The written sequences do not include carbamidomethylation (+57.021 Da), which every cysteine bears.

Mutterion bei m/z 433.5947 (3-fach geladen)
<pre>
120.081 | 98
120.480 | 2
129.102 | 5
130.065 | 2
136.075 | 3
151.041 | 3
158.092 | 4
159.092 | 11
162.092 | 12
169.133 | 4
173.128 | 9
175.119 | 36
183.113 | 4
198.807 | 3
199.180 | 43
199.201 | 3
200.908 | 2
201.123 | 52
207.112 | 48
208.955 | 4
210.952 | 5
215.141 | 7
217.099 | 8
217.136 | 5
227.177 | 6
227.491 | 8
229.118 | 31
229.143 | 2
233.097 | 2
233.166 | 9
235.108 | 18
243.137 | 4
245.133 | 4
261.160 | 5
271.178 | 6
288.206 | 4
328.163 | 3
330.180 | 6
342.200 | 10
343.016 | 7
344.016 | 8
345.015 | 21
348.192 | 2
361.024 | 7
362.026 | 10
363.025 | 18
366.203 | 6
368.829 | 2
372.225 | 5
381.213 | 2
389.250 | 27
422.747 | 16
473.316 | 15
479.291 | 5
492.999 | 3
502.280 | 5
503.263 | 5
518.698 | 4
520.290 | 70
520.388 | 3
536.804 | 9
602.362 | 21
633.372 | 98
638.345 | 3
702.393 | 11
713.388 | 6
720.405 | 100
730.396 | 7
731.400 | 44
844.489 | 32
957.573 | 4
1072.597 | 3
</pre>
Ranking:
1) LIDLLEEGLKR 99%
PTMs: none; Error: +1.3 ppm; Bond coverage: 7 of 10; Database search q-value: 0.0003; Protein match: Arginine--tRNA ligase, cytoplasmic (RARS1, A7YW98); Measured neutral mass: 1297.762 Da
Peak identities: {"175.12": "y(1)+", "473.32": "y(4)+", "602.36": "y(5)+", "731.40": "y(6)+", "366.20": "y(6)++", "844.49": "y(7)+", "422.75": "y(7)++", "957.57": "y(8)+", "479.29": "y(8)++", "1072.60": "y(9)+", "536.80": "y(9)++", "227.18": "b(2)+", "342.20": "b(3)+", "158.09": "y(1)-NH3+", "713.39": "y(6)-H2O+", "199.18": "a(2)+"}

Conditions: Source organism: Bos taurus. The study follows how the rumen epithelium of dairy calves changes in protein make-up from birth to after weaning. Male Holstein calves were sampled at day 0, 30, 60 and 90 of age, five per age. Their rumen epithelium was profiled by label-free shotgun proteomics. Sample conditions: strain: Holstein; material: rumen epithelium. Proteins were subjected to digestion with trypsin. MS2 spectra: HCD, acquired on Q Exactive HF.